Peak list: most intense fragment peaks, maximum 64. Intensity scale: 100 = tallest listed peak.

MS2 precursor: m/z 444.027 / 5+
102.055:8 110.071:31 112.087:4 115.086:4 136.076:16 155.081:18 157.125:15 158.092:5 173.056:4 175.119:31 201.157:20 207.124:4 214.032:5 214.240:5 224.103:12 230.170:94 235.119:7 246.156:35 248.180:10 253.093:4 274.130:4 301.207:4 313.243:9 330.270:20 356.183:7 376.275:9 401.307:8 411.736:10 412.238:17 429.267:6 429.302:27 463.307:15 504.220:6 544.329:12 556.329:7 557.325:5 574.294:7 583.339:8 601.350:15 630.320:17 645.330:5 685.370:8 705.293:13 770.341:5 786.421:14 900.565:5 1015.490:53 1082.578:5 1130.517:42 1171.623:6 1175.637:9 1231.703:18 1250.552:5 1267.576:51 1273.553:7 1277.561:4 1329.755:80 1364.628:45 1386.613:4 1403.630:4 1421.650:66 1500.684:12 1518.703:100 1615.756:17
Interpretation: [TMT6plex]-KADGPPGPHDGGDRPSAEAR [almost certain, 99%]
Modifications: a TMT 6/10/11-plex tag on the N-terminus | Formula: C89[13C]4H147N30[15N]O32 | Explained intensity: 68% | Source protein: TBC1 domain family member 10B (TBC1D10B, Q4KMP7) | Protein positions: 784-803
Assigned peaks:
immonium E 102.055
immonium H 110.071
immonium R-NH3 112.087
internal GP 155.081
y1-NH3 158.092
internal DG 173.056
y1 175.119
internal PH-CO 207.124
whole tag 230.170
internal PH 235.119
y2 246.156
internal HD 253.093
a1 330.270
a2 401.307
b2 429.302
internal PGPHD 504.220
b3 544.329
b4-H2O 583.339
b4 601.350
y6 630.320
y7 786.421
y10 1015.490
y11 1130.517
y12-NH3 1250.552
y12 1267.576
y13 1364.628
y14-H2O 1403.630
y14 1421.650
y15-H2O 1500.684
y15 1518.703
y16 1615.756

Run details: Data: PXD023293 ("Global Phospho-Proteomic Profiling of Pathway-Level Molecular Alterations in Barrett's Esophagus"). The biological material was derived from Homo sapiens. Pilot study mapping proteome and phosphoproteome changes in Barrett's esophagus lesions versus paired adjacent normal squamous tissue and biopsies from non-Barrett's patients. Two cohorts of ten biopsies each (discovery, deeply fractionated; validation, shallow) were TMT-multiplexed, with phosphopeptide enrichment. Proteins were subjected to digestion with trypsin. Instrument used: Q Exactive HF-X. Processing: isotope clusters collapsed and converted to charge 1; other peaks left as measured.